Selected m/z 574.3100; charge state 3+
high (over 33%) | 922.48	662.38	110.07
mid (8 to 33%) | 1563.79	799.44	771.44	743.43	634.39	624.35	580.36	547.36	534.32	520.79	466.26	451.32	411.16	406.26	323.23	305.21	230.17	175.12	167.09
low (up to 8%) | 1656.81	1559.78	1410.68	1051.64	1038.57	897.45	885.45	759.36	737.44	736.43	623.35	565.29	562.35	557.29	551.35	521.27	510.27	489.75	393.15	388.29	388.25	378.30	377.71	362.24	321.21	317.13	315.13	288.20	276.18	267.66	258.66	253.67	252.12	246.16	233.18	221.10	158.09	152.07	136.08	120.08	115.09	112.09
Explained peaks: -
Proposed sequence: not identified
Measured neutral mass: 1719.908 Da

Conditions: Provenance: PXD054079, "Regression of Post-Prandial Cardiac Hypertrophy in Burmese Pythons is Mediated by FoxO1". The biological material was derived from Python bivittatus. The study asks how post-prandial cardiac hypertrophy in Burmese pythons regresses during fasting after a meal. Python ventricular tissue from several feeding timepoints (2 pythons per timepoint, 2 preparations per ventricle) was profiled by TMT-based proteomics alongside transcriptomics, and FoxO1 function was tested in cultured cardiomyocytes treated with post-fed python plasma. Sample conditions: material: heart ventricle tissue; mixed: pooled feeding timepoints (TMT multiplex). Protein digestion was performed with trypsin. Instrument of acquisition: Q Exactive HF-X. The peak lists were processed by MaxQuant, which moves fragments of known charge to their 1+ m/z.